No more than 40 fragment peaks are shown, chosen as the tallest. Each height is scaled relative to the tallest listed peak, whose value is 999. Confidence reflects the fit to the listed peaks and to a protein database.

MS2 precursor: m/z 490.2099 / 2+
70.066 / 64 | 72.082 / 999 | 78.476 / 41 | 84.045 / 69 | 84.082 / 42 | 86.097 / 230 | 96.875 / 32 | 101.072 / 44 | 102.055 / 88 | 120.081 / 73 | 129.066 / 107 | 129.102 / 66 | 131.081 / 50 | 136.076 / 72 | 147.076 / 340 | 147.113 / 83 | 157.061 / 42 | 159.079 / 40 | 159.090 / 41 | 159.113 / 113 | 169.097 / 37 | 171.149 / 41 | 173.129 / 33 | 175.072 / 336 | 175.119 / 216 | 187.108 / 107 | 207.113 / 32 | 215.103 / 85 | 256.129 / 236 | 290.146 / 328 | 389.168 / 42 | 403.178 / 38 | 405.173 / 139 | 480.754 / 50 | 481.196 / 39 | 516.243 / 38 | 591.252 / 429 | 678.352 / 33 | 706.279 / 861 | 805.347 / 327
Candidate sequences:
  SSVDWDDR (confident, 99%)
PTMs: none | Molecular formula: C40H58N12O17 | Monoisotopic mass: 978.4043 Da
Identified fragments:
175.12 → y1
290.15 → y2
405.17 → y3
591.25 → y4
706.28 → y5
805.35 → y6
403.18 → y6++
175.07 → b2
389.17 → b4
157.06 → b2-H2O
256.13 → b3-H2O
147.08 → a2
159.11 → internal SV-CO
169.10 → internal SV-H2O
187.11 → internal SV
215.10 → internal VD
72.08 → immonium V
159.09 → immonium W

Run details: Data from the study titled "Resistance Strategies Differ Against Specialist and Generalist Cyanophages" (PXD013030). The peptides result from digestion with trypsin. Fragment spectra were generated by HCD and measured on Q Exactive.